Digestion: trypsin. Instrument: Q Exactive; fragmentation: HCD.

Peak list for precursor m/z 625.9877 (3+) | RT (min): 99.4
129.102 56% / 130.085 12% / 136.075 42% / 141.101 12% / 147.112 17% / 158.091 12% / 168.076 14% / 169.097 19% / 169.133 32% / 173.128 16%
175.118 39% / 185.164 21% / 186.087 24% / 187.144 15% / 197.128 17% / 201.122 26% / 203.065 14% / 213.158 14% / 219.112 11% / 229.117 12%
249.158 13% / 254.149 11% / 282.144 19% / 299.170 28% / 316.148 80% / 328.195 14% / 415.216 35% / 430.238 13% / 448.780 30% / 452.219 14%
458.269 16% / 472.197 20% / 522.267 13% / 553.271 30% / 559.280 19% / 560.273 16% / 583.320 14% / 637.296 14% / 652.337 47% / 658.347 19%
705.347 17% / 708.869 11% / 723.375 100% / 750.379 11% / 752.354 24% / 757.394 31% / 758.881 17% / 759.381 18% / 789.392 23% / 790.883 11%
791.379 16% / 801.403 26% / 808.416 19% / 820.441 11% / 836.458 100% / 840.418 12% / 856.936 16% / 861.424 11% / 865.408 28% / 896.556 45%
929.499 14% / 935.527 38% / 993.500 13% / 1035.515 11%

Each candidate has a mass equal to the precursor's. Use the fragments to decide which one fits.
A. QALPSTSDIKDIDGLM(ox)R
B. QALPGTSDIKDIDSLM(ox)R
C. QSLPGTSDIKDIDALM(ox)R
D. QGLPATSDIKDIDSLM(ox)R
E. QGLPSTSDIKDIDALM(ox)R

It is D, QGLPATSDIKDIDSLM(ox)R. Counting the matched b and y ions gives 1 for A, 7 for B, 1 for C, 10 for D and 4 for E.

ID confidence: 99%
Assignments: 175.118 [y1], 522.267 [y4], 637.296 [y5], 750.379 [y6], 865.408 [y7], 993.500 [y8], 705.347 [y12++], 789.392 [y14++], 186.087 [b2], 299.170 [b3], 458.269 [y4-CH4SO], 801.403 [y7-CH4SO], 929.499 [y8-CH4SO], 757.394 [y14-CH4SO++], 168.076 [b2-H2O], 282.144 [b3-NH3], 752.354 [b8-H2O], 158.091 [a2]